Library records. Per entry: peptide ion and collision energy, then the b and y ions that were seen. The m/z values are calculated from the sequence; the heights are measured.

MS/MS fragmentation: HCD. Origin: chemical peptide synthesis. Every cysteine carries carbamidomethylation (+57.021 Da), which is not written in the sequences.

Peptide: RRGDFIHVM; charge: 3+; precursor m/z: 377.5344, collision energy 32
150.058 25 = y1; 157.108 1 = b2(2+); 243.133 100 = b4(2+)
249.127 9 = y2; 313.210 6 = b2; 316.667 70 = b5(2+)
373.209 80 = b6(2+); 386.186 2 = y3; 441.738 53 = b7(2+)
485.258 7 = b4; 632.326 15 = b5; 745.410 28 = b6

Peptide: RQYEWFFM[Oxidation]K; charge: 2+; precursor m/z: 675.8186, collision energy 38
147.113 47 = y1; 285.167 8 = b2; 294.148 28 = y2
441.217 6 = y3; 448.230 7 = b3; 577.273 81 = b4
763.352 85 = b5; 910.421 100 = b6; 1057.489 45 = b7

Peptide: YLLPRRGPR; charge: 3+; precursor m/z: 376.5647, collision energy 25
175.119 5 = y1; 243.151 4 = y4(2+); 272.172 1 = y2
277.155 21 = b2; 321.201 1 = y5(2+); 329.193 7 = y3
369.728 32 = y6(2+); 390.239 1 = b3; 400.250 6 = b6(2+)
426.270 100 = y7(2+); 428.761 1 = b7(2+); 477.288 4 = b8(2+)
482.812 98 = y8(2+); 485.294 1 = y4; 487.292 1 = b4
643.393 1 = b5

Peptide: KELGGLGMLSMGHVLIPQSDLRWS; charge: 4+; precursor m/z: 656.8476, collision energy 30
106.050 10 = y1; 258.145 2 = b2; 371.229 3 = b3
448.230 5 = y3; 485.272 3 = b5; 494.746 89 = y8(2+)
561.314 28 = y4; 598.356 3 = b6; 613.658 3 = y16(3+)
655.377 8 = b7; 657.364 53 = y11(2+); 676.341 17 = y5
676.345 17 = y18(3+); 705.865 55 = b14(2+); 762.407 100 = b15(2+)
763.373 68 = y6; 786.418 13 = b8; 818.949 74 = b16(2+)
863.441 6 = y15(2+); 891.432 11 = y7; 899.502 3 = b9
919.983 5 = y16(2+); 988.485 17 = y8; 1174.596 4 = b12

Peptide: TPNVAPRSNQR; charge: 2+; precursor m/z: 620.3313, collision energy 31
175.119 100 = y1; 199.108 36 = b2; 313.151 28 = b3
379.207 13 = y6(2+); 412.219 52 = b4; 412.225 52 = b8(2+)
414.725 14 = y7(2+); 464.260 25 = y8(2+); 483.256 32 = b5
504.252 27 = y4; 521.281 30 = y9(2+); 533.275 10 = b10(2+)
569.807 77 = y10(2+); 757.406 25 = y6; 828.443 16 = y7
1065.544 36 = b10

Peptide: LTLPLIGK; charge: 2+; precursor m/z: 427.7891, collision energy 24
147.113 1 = y1; 204.134 8 = y2; 215.139 46 = b2
264.181 8 = y5(2+); 317.218 11 = y3; 320.723 13 = y6(2+)
328.223 1 = b3; 371.247 1 = y7(2+); 425.276 2 = b4
430.302 4 = y4; 527.355 100 = y5; 538.360 2 = b5
640.439 85 = y6; 651.444 1 = b6; 741.487 43 = y7

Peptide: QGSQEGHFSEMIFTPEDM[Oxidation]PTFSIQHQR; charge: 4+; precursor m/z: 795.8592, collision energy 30
175.119 6 = y1; 186.087 4 = b2; 303.178 8 = y2
440.236 21 = y3; 534.584 16 = y13(3+); 544.226 21 = b10(2+)
557.294 28 = y9(2+); 568.295 21 = y4; 681.379 8 = y5
768.411 27 = y6; 801.372 100 = y13(2+); 851.896 22 = y14(2+)
915.480 19 = y7; 925.431 10 = y15(2+); 1113.580 61 = y9
1218.484 9 = b11; 1260.615 9 = y10

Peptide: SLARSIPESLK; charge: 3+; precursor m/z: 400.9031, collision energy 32
147.113 54 = y1; 201.123 28 = b2; 214.634 2 = b4(2+)
258.150 4 = b5(2+); 260.197 20 = y2; 272.160 1 = b3
287.166 45 = y5(2+); 347.229 52 = y3; 428.262 44 = b4
465.274 2 = y8(2+); 476.271 27 = y4; 500.793 82 = y9(2+)
515.294 60 = b5; 557.335 13 = y10(2+); 573.324 100 = y5
628.378 24 = b6; 686.408 1 = y6; 773.440 3 = y7
854.473 17 = b8

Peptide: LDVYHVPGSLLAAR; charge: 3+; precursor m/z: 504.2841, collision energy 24
175.119 11 = y1; 215.642 20 = y4(2+); 229.118 51 = b2
246.156 8 = y2; 272.184 6 = y5(2+); 314.658 11 = b5(2+)
317.193 67 = y3; 328.187 7 = b3; 364.192 19 = b6(2+)
392.737 78 = y8(2+); 412.719 7 = b7(2+); 430.277 62 = y4
484.745 25 = b9(2+); 510.801 12 = y10(2+); 541.287 25 = b10(2+)
543.361 8 = y5; 592.333 27 = y11(2+); 628.309 19 = b5
641.867 79 = y12(2+); 699.380 100 = y13(2+); 727.377 43 = b6
784.468 50 = y8; 968.484 14 = b9; 1081.568 9 = b10

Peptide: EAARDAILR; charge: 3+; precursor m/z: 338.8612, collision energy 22
144.605 2 = y2(2+); 175.119 13 = y1; 201.147 6 = y3(2+)
272.130 1 = b5(2+); 288.203 100 = y2; 372.230 19 = y6(2+)
401.287 57 = y3; 407.748 33 = y7(2+); 443.267 14 = y8(2+)
472.324 6 = y4; 587.351 8 = y5; 614.289 1 = b6

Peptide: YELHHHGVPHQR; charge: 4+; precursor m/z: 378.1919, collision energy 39
175.119 44 = y1; 220.622 20 = y3(2+); 269.148 24 = y4(2+)
292.137 7 = b7(3+); 293.113 7 = b2; 303.178 43 = y2
415.723 8 = y7(2+); 440.236 52 = y3; 484.252 5 = y8(2+)
537.289 100 = y4; 693.379 28 = y6; 830.438 13 = y7

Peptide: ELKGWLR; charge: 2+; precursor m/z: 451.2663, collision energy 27
175.119 14 = y1; 243.134 4 = b2; 288.203 10 = y2
330.203 43 = y5(2+); 371.229 1 = b3; 386.745 18 = y6(2+)
428.250 2 = b4; 474.282 12 = y3; 531.304 100 = y4
614.330 1 = b5; 659.399 42 = y5; 727.414 2 = b6
772.483 2 = y6

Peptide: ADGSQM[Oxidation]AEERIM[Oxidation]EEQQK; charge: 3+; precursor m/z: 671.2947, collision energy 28
147.113 6 = y1; 187.071 27 = b2; 244.093 11 = b3
275.171 2 = y2; 331.125 6 = b4; 403.230 2 = y3
459.183 6 = b5; 532.273 2 = y4; 539.271 12 = y8(2+)
546.225 2 = b10(2+); 603.793 32 = y9(2+); 606.219 2 = b6
661.315 5 = y5; 668.314 34 = y10(2+); 703.833 78 = y11(2+)
777.350 100 = y12(2+); 808.351 6 = y6; 841.380 50 = y13(2+)
884.896 20 = y14(2+); 913.406 53 = y15(2+); 970.920 12 = y16(2+)

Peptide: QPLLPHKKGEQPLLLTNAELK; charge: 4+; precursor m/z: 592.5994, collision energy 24
147.113 6 = y1; 226.119 2 = b2; 260.197 11 = y2
287.663 2 = y5(2+); 338.187 11 = y6(2+); 389.239 4 = y3
394.729 26 = y7(2+); 451.271 10 = y8(2+); 451.926 2 = b12(3+)
460.277 11 = y4; 489.621 5 = b13(3+); 527.315 3 = b14(3+)
556.340 16 = y10(2+); 564.830 28 = b10(2+); 574.320 36 = y5
628.859 3 = b11(2+); 675.367 100 = y6; 677.385 10 = b12(2+)
733.928 6 = b13(2+); 788.451 96 = y7; 790.470 14 = b14(2+)
901.535 86 = y8; 1014.619 3 = y9; 1128.652 1 = b10